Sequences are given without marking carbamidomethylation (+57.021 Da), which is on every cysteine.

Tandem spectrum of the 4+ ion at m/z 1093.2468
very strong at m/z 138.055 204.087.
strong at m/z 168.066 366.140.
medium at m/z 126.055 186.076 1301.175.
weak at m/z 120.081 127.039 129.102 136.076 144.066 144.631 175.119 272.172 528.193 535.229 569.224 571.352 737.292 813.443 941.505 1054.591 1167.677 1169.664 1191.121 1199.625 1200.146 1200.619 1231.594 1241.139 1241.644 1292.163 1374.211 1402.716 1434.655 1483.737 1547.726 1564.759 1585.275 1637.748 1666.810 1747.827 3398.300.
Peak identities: {"y(1)": 175.119, "y(4)": 535.229, "y(6)": 737.292, "b(5)": 571.352, "b(7)": 813.443, "b(8)": 941.505, "b(9)": 1054.591, "b(10)": 1167.677, "HexNAc fragment": 138.055, "HexNAc fragment": 144.066, "HexNAc-2H2O": 168.066, "HexNAc-H2O": 186.076, "HexNAc": 204.087, "HexHexNAc": 366.140, "Hex2HexNAc": 528.193, "Y0^2+": 1199.625, "Y1^2+": 1301.175, "Y1+Fuc^2+": 1374.211, "Y2^2+": 1402.716, "Y3^2+": 1483.737, "Y4^2+": 1564.759}
Match: KIESINQQLLPLGN[Glycan:HexNAc5Hex5Fuc1]ISDNMDR
Confidence: probable
Modified residues: an N-glycan of composition HexNAc5Hex5Fuc1 on N14 | Mass error: +1.6 ppm | Explained intensity: 87% | Backbone bonds with an ion: 8 of 20 | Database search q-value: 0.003 | Protein: Laminin subunit alpha-3 (LAMA3, Q16787) | Residues: 2352-2372 | Organism: Homo sapiens | Precursor neutral mass: 4368.958 Da

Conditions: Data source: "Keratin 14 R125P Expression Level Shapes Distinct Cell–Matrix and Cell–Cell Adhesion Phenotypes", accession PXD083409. In terms of species, the sample is from Homo sapiens. Cells grown 72 h, crosslinked with DTBP, lysed in RIPA, cell bodies washed off, adhesion complexes scraped, acetone-precipitated, in-gel trypsin digested; nanoLC-MS/MS (UltiMate 3000, Q Exactive HF, 60 min gradient), Mascot/Scaffold spectral counting. Sample details: material: integrin adhesion complexes from keratinocytes; time: 72 h culture; extract: DTBP-crosslinked integrin adhesion complex isolation, in-gel trypsin digestion. The digest was prepared with trypsin. Mass spectrometer: Q Exactive HF.